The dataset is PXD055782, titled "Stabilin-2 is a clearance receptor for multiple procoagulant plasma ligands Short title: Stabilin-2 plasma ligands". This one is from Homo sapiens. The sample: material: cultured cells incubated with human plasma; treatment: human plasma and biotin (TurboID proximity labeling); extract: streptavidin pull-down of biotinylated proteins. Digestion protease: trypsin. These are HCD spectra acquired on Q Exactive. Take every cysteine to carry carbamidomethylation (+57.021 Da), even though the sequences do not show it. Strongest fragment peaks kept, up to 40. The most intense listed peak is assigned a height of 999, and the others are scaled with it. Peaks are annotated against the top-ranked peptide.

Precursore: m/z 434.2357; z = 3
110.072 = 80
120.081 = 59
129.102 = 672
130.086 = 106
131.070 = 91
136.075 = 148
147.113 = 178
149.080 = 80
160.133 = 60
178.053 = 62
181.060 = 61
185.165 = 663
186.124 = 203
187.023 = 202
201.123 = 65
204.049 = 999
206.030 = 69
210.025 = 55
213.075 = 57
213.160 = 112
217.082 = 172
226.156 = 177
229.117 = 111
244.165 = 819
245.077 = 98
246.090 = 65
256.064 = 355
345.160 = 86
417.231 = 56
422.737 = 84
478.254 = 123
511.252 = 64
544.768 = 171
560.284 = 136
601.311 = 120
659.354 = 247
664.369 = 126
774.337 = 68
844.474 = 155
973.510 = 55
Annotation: 147.113 y1 +K, 244.165 y2 +P, 560.284 y5 +NMA, 659.354 y6 +V, 844.474 y8 +GK, 422.737 y8²⁺, 973.510 y9 +E, 544.768 y10²⁺ +D, 601.311 y11²⁺ +L, 213.160 b2 +VL, 129.102 y1-H2O, 130.086 y1-NH3, 226.156 y2-H2O, 478.254 y9-H2O²⁺, 185.165 a2, 186.124 int GK, 201.123 int LD-CO, 217.082 int DE-CO, 229.117 int LD, 245.077 int DE, 246.090 int NM, 345.160 int VNM
Suggested sequence: VLDEGKVNMAPK
Match confidence: 99%
Formula: C56H97N15O18S; Share of listed intensity explained: 63%; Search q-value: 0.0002; Observed mass: 1299.685 Da